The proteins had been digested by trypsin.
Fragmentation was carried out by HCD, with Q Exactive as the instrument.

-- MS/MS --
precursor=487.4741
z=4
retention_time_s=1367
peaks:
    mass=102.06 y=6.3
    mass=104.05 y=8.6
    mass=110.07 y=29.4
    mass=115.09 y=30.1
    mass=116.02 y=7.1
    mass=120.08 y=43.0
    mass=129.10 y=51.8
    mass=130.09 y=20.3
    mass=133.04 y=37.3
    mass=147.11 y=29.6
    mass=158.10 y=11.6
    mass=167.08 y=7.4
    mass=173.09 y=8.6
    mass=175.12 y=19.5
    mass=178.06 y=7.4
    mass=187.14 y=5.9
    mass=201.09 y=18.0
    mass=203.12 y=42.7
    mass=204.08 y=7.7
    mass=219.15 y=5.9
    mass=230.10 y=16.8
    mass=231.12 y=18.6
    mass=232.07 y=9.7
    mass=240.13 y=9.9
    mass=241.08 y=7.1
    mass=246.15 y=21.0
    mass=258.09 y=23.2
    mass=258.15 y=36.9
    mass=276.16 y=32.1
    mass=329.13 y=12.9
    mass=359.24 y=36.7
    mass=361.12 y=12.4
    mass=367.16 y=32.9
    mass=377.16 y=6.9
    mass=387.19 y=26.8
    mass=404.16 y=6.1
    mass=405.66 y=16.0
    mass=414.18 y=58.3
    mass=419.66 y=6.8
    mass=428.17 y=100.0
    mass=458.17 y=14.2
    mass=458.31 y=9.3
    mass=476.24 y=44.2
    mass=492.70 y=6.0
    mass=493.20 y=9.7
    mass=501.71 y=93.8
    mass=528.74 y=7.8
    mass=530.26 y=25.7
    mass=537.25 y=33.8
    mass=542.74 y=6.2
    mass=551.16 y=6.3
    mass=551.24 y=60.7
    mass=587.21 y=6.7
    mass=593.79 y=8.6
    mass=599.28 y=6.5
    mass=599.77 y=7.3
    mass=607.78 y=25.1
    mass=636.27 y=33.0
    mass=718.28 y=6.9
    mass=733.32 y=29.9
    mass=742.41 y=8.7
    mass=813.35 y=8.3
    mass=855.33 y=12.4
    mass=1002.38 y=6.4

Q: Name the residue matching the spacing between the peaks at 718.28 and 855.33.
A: It works out to 137.05, which fits histidine (H) (residue mass 137.06).

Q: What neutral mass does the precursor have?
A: That works out to 1945.867 Da: (m/z − 1.00728) × 4.

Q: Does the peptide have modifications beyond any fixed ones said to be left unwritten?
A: Yep: carbamidomethylation on C1 and carbamidomethylation on C12.

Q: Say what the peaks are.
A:
m/z 102.06: immonium E
m/z 110.07: immonium H
m/z 120.08: immonium F
m/z 129.10: y(1)-H2O+
m/z 130.09: y(1)-NH3+
m/z 133.04: a(1)+
m/z 147.11: y(1)+
m/z 173.09: int. AE-CO
m/z 201.09: int. AE
m/z 204.08: int. C(cam)A-CO
m/z 230.10: int. PC(cam)-CO
m/z 232.07: int. C(cam)A
m/z 258.09: int. PC(cam)
m/z 258.15: y(2)-H2O+
m/z 276.16: y(2)+
m/z 329.13: int. PC(cam)A
m/z 361.12: int. C(cam)AE
m/z 367.16: y(6)++
m/z 387.19: y(3)-H2O+
m/z 404.16: b(3)+
m/z 419.66: b(7)-NH3++
m/z 428.17: b(7)++
m/z 458.17: int. PC(cam)AE
m/z 476.24: y(4)+
m/z 492.70: b(8)-H2O++
m/z 493.20: b(8)-NH3++
m/z 501.71: b(8)++
m/z 542.74: b(9)-NH3++
m/z 551.24: b(9)++
m/z 607.78: b(10)++
m/z 636.27: y(5)+
m/z 718.28: b(6)+
m/z 733.32: y(6)+
m/z 855.33: b(7)+

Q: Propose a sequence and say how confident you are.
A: C(cam)KDEQGHFVLPC(cam)AEEK, probability 99%

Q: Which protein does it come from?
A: Albumin 1 (alb1, P21848), residues 460 to 475.